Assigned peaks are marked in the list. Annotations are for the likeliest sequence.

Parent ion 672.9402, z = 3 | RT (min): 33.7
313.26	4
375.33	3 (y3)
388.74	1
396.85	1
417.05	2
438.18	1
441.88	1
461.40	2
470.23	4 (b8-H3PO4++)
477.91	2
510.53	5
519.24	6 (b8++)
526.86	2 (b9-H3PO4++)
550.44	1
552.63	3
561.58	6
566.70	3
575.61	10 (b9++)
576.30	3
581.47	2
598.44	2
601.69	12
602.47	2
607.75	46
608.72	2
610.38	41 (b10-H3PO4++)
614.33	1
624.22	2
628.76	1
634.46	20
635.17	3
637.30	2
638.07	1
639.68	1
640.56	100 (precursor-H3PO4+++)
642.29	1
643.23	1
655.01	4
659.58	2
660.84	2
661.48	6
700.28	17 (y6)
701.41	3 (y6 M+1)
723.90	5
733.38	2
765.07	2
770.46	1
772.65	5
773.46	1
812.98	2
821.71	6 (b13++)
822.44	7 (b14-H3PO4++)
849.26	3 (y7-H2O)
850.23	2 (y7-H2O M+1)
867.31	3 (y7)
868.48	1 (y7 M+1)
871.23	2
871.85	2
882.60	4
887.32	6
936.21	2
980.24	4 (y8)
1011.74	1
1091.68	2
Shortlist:
1. SS(ph)RRSSS(ph)ELS(ph)PEVVEK (25%)
2. S(ph)SRRSSS(ph)ELS(ph)PEVVEK (25%)
3. SSRRS(ph)SS(ph)ELS(ph)PEVVEK (15%)
4. SSRRSS(ph)S(ph)ELS(ph)PEVVEK (15%)

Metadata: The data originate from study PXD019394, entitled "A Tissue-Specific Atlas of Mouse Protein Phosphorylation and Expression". The sample originates from Mus musculus. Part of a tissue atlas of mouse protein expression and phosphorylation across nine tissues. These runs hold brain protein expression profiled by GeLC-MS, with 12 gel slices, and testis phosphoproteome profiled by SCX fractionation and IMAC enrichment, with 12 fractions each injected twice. Conditions of this sample: run type: fraction series; material: testis; extract: phosphopeptides, SCX-IMAC enrichment; fraction: 10. The digestion used trypsin. The instrument was LTQ Orbitrap, and the fragmentation method was CID. Fragment tolerance: 0.5 m/z.